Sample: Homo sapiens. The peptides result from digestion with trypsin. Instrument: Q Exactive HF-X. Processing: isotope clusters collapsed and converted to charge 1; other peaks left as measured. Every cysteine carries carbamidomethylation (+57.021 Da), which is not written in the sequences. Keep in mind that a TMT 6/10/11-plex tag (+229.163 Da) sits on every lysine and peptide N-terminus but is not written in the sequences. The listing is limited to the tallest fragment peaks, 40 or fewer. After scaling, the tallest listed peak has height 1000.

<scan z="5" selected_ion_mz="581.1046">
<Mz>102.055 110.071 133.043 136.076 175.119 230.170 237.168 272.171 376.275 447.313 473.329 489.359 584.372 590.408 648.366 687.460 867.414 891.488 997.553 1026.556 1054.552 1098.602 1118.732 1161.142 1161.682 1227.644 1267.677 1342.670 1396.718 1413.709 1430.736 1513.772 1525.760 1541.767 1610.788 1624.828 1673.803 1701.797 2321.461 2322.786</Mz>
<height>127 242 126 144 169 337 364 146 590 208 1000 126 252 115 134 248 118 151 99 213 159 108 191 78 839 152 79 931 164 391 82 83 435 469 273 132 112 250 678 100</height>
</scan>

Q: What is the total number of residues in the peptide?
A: 19 residues long.

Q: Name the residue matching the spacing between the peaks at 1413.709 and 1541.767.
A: Difference 128.058, in line with glutamine (Q) (residue mass 128.059).

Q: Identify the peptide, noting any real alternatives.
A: KCSYTEDAQCIDGTIEVPK
ID confidence: secure

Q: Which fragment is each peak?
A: imm E = 102.055 | imm C(cam) = 133.043 | imm Y = 136.076 | tag ion = 230.170 | y2++ = 237.168 | y1+ = 376.275 | y2+ = 473.329 | b4+ = 997.553 | b5+ = 1098.602 | b6+ = 1227.644 | b7+ = 1342.670 | b8+ = 1413.709 | a9+ = 1513.772 | b9+ = 1541.767 | a10+ = 1673.803 | b10+ = 1701.797

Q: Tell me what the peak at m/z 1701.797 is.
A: m/z 1701.797 represents b10+, namely the first 10 residues (KCSYTEDAQC), charge 1+.